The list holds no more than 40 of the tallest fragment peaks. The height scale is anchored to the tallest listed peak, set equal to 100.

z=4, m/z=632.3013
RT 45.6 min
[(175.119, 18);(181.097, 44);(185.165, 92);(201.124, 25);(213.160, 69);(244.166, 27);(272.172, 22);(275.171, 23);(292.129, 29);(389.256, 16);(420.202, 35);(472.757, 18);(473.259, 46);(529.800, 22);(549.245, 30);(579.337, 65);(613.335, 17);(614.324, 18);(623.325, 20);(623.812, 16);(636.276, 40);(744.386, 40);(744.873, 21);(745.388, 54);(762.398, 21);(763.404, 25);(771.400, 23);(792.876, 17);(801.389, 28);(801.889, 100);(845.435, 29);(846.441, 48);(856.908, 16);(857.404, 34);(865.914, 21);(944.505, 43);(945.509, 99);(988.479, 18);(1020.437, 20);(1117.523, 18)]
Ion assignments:
mz,ion
175.119,y1
420.202,y3
549.245,y4
636.276,y5
744.873,b15-18^2
1020.437,y9
Best match: ENSGAAEKPVTIHATPEGTSEAC[+71.0371]R
Conf.: 40%
Not ruled out: something else, probability 60%
Neutral mass: 2525.176 Da

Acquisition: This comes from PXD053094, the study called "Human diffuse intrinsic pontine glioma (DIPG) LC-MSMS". Species of origin: Homo sapiens. Conditions of this sample: material: anti-Flag immunoprecipitate from whole-cell lysate; extract: Flag affinity pull-down, SDS-PAGE gel bands. The protein sample was treated with trypsin for digestion. Setup: Q Exactive HF, HCD.